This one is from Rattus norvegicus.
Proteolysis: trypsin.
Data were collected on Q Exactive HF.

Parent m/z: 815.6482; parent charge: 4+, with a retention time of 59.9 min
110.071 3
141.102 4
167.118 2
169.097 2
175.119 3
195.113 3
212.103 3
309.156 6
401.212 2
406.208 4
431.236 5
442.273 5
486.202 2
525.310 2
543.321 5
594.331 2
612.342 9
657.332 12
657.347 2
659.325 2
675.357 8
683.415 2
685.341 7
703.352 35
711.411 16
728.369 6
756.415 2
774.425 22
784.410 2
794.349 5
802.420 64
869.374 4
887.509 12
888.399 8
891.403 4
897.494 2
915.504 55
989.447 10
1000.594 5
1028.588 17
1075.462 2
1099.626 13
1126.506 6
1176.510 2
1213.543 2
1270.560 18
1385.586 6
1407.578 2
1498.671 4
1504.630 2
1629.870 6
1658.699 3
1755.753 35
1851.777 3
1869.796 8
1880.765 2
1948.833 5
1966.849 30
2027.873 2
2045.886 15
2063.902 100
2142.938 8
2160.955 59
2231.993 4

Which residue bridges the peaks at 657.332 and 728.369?
The gap comes to 71.037. The residue that fits is alanine (A), residue mass 71.037.

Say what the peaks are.
175.12: y1; 431.24: y4; 657.33: y6; 728.37: y7; 888.40: y8; 989.45: y9; 1126.51: y10; 1213.54: y11; 1270.56: y12; 1385.59: y13; 1498.67: y14; 1658.70: y15; 1755.75: y16; 1869.80: y17; 1966.85: y18; 2063.90: y19; 2160.96: y20; 2231.99: y21; 442.27: b1; 543.32: b2; 703.35: b3; 802.42: b4; 915.50: b5; 1028.59: b6; 1099.63: b7; 869.37: y16-H2O++; 1851.78: y17-H2O; 1948.83: y18-H2O; 2045.89: y19-H2O; 2142.94: y20-H2O; 525.31: b2-H2O; 685.34: b3-H2O; 784.41: b4-H2O; 897.49: b5-H2O; 675.36: a3; 774.43: a4; 887.51: a5; 1000.59: a6; 141.10: AP-CO internal; 167.12: PP-CO internal; 169.10: AP internal; 195.11: PP internal; 212.10: PN internal; 309.16: PPN internal; 406.21: PPPN internal; 486.20: PC(+57.02)LD internal; 110.07: immonium H

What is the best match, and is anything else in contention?
(+304.21)-HTC(+57.02)VLIAPPPNPC(+57.02)LDGSHTC(+57.02)APEGQAR - confident

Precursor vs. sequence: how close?
We calculate m/z 815.6487, so the error is -0.6 ppm.

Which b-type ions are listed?
b1, b2, b3, b4, b5, b6 and b7.